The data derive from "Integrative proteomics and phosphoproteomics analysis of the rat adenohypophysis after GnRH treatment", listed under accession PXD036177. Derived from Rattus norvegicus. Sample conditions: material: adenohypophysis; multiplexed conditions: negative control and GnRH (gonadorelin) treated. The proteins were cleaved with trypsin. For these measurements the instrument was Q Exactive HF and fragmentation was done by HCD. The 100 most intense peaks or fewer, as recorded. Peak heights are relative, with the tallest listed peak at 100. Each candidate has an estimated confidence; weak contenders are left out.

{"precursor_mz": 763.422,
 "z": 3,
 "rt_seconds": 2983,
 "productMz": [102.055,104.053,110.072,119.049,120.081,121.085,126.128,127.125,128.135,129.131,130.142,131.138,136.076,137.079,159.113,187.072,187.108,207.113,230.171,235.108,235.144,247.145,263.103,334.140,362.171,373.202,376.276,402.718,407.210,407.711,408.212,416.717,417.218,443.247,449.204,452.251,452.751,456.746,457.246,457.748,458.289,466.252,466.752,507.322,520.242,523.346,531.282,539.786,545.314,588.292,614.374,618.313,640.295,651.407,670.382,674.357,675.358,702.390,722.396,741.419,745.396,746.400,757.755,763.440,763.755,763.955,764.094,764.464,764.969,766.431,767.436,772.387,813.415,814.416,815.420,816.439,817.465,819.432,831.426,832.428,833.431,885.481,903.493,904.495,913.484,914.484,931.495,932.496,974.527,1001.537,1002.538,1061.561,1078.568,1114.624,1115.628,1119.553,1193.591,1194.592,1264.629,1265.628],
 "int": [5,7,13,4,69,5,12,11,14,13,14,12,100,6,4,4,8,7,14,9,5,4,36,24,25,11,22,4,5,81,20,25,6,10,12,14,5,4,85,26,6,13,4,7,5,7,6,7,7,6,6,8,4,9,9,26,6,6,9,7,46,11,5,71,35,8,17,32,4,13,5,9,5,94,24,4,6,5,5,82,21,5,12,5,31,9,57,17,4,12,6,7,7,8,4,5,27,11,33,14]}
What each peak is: immonium E at 102.055, immonium H at 110.072, immonium F at 120.081, immonium F 13C at 121.085, tag reporter at 126.128, tag reporter at 127.125, tag reporter at 128.135, tag reporter at 129.131, tag reporter at 130.142, tag reporter at 131.138, intact tag at 230.171, y1 at 376.276, y5-H2O 2+ at 443.247, y5 2+ at 452.251, y5 2+ 13C at 452.751, y2 at 523.346, y7 2+ at 531.282, y3 at 651.407, b4 at 702.390, y4 at 766.431, y4 13C at 767.436, b13 2+ at 819.432, y5-H2O at 885.481, y5 at 903.493, y5 13C at 904.495, y6 at 974.527, b7 at 1001.537, b7 13C at 1002.538, y7 at 1061.561, b8 at 1114.624, b8 13C at 1115.628
Sequence: [TMT6plex]-TIEEIEGLISAHDQFK[TMT6plex] 95%
Molecular formula: C97[13C]8H168N22[15N]2O32